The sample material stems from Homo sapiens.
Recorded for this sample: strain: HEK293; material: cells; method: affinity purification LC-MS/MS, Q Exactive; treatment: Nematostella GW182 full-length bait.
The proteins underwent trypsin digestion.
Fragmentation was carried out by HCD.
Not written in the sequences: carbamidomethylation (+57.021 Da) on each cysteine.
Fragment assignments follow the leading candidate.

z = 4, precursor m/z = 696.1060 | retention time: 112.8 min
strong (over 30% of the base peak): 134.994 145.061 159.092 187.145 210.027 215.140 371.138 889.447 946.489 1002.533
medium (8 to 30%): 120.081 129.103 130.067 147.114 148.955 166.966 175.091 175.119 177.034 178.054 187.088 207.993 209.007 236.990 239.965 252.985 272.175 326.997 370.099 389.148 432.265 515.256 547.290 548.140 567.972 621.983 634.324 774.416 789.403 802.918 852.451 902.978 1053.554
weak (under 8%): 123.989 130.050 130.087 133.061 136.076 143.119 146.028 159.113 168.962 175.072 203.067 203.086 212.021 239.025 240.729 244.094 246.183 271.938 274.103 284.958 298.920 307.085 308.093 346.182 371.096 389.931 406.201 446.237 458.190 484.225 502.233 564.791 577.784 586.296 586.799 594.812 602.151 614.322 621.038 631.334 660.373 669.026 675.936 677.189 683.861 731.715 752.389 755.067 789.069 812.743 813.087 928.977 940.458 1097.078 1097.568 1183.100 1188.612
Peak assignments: 175.119 (y1 +R); 940.458 (y7); 577.784 (y9++ +VD); 634.324 (y10++ +I); 683.861 (y11++ +V); 752.389 (y12++ +H); 802.918 (y13++ +T); 852.451 (y14++ +V); 902.978 (y15++ +T); 946.489 (y16++ +S); 631.334 (y16+++); 669.026 (y17+++ +L); 1053.554 (y18++ +T); 1097.078 (y19++ +S); 731.715 (y19+++); 1183.100 (y21++ +GD); 789.069 (y21+++); 812.743 (y22+++ +A); 215.140 (b2 +TL); 346.182 (b3 +M); 187.145 (a2); 244.094 (internal AGD); 789.403 (y21+++ isotope)
Match: TLMAGDSTLSTVTHVIVDEVHERDR, secure
Formula: C116H193N35O42S
Precursor mass error: +6.7 ppm
Bond coverage: 16 of 24
From protein: 3'-5' RNA helicase YTHDC2 (YTHDC2, Q9H6S0)
Position in protein: 299-323
Protein's organism: Homo sapiens
Observed mass: 2780.395 Da
Stretches of unproven order: T1-L2, G5-D6, V17-D18, E19-D24